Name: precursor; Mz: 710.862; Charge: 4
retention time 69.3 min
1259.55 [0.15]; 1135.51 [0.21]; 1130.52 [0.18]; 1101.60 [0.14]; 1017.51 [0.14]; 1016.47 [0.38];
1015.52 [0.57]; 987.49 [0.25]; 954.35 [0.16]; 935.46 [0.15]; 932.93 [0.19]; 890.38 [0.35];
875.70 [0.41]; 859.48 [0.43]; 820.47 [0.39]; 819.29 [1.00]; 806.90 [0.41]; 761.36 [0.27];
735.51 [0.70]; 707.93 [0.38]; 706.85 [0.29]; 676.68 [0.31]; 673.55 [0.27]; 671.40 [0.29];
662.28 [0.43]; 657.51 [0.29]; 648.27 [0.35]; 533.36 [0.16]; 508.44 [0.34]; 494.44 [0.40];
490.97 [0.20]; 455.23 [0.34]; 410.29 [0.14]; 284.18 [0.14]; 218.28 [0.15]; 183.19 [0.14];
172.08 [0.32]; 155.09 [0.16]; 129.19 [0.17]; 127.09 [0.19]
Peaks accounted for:
m/z 129.19: y1-H2O+
m/z 155.09: b2-NH3+
m/z 172.08: b2+
m/z 284.18: y2+
m/z 410.29: y7++
m/z 490.97: y13+++
m/z 508.44: b9++ or y9++
m/z 735.51: y13++
m/z 819.29: y7+
m/z 820.47: y7+ 13C
m/z 987.49: a9+
m/z 1015.52: y9+ or b9+
m/z 1130.52: y10+
m/z 1259.55: y11+
Best hit: GNVFLRQAEIENPLEDPVTGDYVHK [90%]
Modifications: none
Elemental formula: C126H194N34O41
Calculated monoisotopic mass: 2839.4141 Da
Share of listed intensity explained: 39%
Bonds covered: 6 of 24
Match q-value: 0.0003
Species: Mus musculus
Neutral mass: 2839.419 Da

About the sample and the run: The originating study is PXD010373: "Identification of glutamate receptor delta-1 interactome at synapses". Source species: Mus musculus. Experimental condition: strain: Swiss; material: brain synaptic membrane fraction; time: postnatal day 15; extract: immunoprecipitation, on-bead tryptic digest. The digestion used trypsin. The peptide ions were fragmented by HCD; the mass spectrometer was Orbitrap Fusion Lumos. MS2 resolution: low (0.5 m/z tolerance).